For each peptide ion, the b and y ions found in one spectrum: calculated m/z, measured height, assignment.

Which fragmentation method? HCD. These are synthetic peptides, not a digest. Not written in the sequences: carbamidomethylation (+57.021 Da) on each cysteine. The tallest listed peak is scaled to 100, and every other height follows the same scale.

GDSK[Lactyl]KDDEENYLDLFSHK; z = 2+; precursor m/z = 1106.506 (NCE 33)
147.113	25	y1
173.056	9	b2
260.088	13	b3
284.172	100	y2
371.204	96	y3
460.204	30	b4
518.272	73	y4
631.356	93	y5
703.326	51	b6
746.383	78	y6
818.353	63	b7
859.467	46	y7
876.907	33	y14(2+)
947.395	22	b8
976.965	12	y15(2+)
1020.481	24	y16(2+)
1022.531	40	y8
1076.438	14	b9
1136.573	48	y9
1265.616	36	y10
1353.544	18	b11
1394.659	26	y11
1509.686	44	y12
1581.655	21	b13
1624.713	96	y13
1752.807	29	y14

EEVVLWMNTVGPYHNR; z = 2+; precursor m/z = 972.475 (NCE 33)
175.119	7	y1
259.092	67	b2
289.162	8	y2
358.161	72	b3
426.221	15	y3
457.229	27	b4
472.241	2	y8(2+)
529.262	1	y9(2+)
570.313	13	b5
589.284	2	y4
594.783	2	y10(2+)
686.337	22	y5
687.822	4	y11(2+)
743.358	68	y6
744.364	18	y12(2+)
756.393	6	b6
793.898	2	y13(2+)
842.427	25	y7
843.433	7	y14(2+)
887.433	2	b7
943.474	22	y8
1057.517	59	y9
1188.558	93	y10
1374.637	100	y11
1487.721	54	y12
1586.790	15	y13
1685.858	2	y14

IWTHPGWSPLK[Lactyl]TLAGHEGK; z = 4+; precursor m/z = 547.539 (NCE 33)
147.113	21	y1
167.092	7	y3(2+)
204.134	17	y2
299.651	6	y6(2+)
300.171	12	b2
333.177	15	y3
356.193	8	y7(2+)
408.231	10	y11(3+)
470.236	14	y4
483.235	11	b8(2+)
499.268	13	y13(3+)
506.775	12	y9(2+)
527.257	55	y5
531.761	12	b9(2+)
538.277	12	b4
598.294	86	y6
611.843	22	y11(2+)
655.359	20	y12(2+)
711.378	56	y7
812.426	100	y8
825.436	32	y15(2+)
878.431	7	b7
965.463	25	b8
1012.542	36	y9
1062.516	12	b9
1175.600	7	b10
1222.679	18	y11

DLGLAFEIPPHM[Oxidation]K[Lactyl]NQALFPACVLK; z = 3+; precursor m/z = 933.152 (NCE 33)
147.113	21	y1
229.118	48	b2
260.197	17	y2
286.140	100	b3
359.265	5	y3
399.224	28	b4
417.731	3	y7(2+)
470.261	21	b5
617.329	9	b6
746.372	10	b7
826.411	3	b14(2+)
859.456	11	b8
872.947	3	y14(2+)
947.538	6	y8

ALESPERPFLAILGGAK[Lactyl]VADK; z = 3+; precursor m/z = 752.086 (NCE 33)
147.113	5	y1
185.128	29	b2
262.140	8	y2
314.171	7	b3
333.177	16	y3
380.714	2	y7(2+)
401.203	3	b4
409.224	2	y8(2+)
432.245	17	y4
465.766	4	y9(2+)
514.264	7	b9(2+)
570.806	14	b10(2+)
606.325	18	b11(2+)
632.361	8	y5
662.867	1	b12(2+)
703.398	6	y6
760.420	26	y7
783.400	4	b7
817.441	100	y8
927.528	12	y17(2+)
930.525	36	y9
971.044	13	y18(2+)
1027.521	16	b9
1035.565	15	y19(2+)
1043.609	6	y10
1114.647	6	y11
1140.605	15	b10
1211.642	63	b11
1324.726	26	b12
1437.810	2	b13
1622.890	1	b16

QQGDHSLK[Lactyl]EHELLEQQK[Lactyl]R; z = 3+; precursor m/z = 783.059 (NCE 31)
175.119	46	y1
257.124	17	b2
314.146	6	b3
327.136	6	b6(2+)
375.235	14	y2
429.173	7	b4
503.294	18	y3
558.306	8	y8(2+)
566.232	6	b5
616.786	7	b10(2+)
626.836	29	y9(2+)
631.352	52	y4
653.264	1	b6
681.308	11	b11(2+)
737.850	8	b12(2+)
760.395	100	y5
766.348	39	b7
791.415	13	y11(2+)
794.392	1	b13(2+)
847.957	14	y12(2+)
858.913	5	b14(2+)
873.479	90	y6
891.473	39	y13(2+)
922.942	3	b15(2+)
960.003	43	y14(2+)
986.563	53	y7
986.972	1	b16(2+)
1017.516	2	y15(2+)
1046.027	43	y16(2+)
1095.506	2	b9
1115.605	40	y8
1252.664	12	y9
1381.707	4	y10

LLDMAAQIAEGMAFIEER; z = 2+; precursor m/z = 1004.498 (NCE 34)
175.119	27	y1
227.175	13	b2
304.162	27	y2
342.202	57	b3
433.204	16	y3
473.243	3	b4
544.280	9	b5
546.288	11	y4
615.317	7	b6
693.357	14	y5
743.376	8	b7
764.394	15	y6
856.460	3	b8
895.434	7	y7
952.456	46	y8
1081.498	30	y9
1152.535	100	y10
1265.620	49	y11
1393.678	29	y12
1464.715	42	y13
1535.752	18	y14
1666.793	3	y15
1781.820	4	y16

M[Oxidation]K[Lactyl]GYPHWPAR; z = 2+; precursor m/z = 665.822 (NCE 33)
175.119	18	y1
246.156	5	y2
333.677	4	y5(2+)
343.209	53	y3
348.159	24	b2
382.204	10	y6(2+)
405.180	24	b3
463.735	1	y7(2+)
492.246	4	y8(2+)
529.288	28	y4
568.244	6	b4
592.304	8	y9(2+)
666.347	20	y5
763.400	100	y6
802.355	6	b6
926.463	12	y7
983.485	57	y8
988.435	6	b7
1183.601	5	y9